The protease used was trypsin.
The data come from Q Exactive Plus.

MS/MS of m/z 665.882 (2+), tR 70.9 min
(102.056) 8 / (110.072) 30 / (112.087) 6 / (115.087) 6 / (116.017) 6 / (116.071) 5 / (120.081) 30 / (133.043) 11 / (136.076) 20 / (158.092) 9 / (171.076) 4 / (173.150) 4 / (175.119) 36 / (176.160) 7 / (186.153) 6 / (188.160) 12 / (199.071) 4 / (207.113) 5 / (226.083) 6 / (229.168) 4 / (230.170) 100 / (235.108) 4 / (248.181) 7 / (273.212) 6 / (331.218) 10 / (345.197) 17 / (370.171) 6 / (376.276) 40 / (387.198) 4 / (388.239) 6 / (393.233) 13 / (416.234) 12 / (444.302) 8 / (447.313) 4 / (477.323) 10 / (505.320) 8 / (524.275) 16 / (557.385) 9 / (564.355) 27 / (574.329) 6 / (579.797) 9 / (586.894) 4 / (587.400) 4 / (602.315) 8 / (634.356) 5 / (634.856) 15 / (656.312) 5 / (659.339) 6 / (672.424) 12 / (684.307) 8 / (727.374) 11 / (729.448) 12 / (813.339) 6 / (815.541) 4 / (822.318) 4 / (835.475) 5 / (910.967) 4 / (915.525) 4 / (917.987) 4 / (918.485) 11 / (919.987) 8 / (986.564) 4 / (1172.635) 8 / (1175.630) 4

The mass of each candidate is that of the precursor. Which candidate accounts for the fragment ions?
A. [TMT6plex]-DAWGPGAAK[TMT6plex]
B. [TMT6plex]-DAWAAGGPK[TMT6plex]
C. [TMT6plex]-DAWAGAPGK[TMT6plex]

A - [TMT6plex]-DAWGPGAAK[TMT6plex]. How many b and y ions match? 10 for A, 7 for B and 7 for C.

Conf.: 99%
Ion assignments:
ion	m/z
whole tag	230.170
y1+	376.276
b1+	345.197
y5+	672.424
b2+	416.234
y6+	729.448
b3+	602.315
a2+	388.239
b4+	659.339
y2+	447.313
y8+	986.564
y7+	915.525